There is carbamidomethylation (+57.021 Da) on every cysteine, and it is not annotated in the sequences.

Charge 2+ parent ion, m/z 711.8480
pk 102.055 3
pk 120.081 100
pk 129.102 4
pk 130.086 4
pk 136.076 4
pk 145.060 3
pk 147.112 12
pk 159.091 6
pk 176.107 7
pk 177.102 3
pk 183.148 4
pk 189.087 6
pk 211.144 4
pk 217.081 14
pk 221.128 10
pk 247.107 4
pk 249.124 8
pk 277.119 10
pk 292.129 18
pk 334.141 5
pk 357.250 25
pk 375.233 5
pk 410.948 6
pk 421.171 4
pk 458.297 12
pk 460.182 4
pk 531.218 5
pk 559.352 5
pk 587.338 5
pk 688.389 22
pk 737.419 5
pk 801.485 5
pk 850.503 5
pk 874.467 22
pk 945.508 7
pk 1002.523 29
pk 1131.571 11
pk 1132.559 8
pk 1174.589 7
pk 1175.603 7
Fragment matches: 102.06: imm(E), 120.08: imm(F), 129.10: y1-H2O+, 130.09: y1-NH3+, 145.06: b2+, 147.11: y1+, 159.09: imm(W), 183.15: int PL-CO, 211.14: int PL, 249.12: int FE-CO, 277.12: int FE, 292.13: b3+, 334.14: int GFE, 357.25: y3+, 421.17: b4+, 458.30: y4+, 460.18: b5-H2O+, 531.22: b6-H2O+, 587.34: y5+, 688.39: y6+, 874.47: y7+, 945.51: y8+, 1002.52: y9+, 1131.57: y10+
First choice: SGFEGAWTETPLK
Match probability: 99%
Monoisotopic mass: 1421.6827 Da
Share of listed intensity explained: 77%
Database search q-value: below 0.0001
Measured neutral mass: 1421.681 Da
Order not shown by the fragments: S1-G2, P11-L12

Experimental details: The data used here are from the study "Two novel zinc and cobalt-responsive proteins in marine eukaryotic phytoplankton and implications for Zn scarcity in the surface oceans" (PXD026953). Recorded for this sample: organism: Thalassiosira pseudonana; strain: CCMP1335; material: whole cells; treatment: zinc added (no cobalt); time: log phase; medium: EDTA-buffered trace metal seawater medium. Proteolytic enzyme: trypsin. The instrument used was Q Exactive.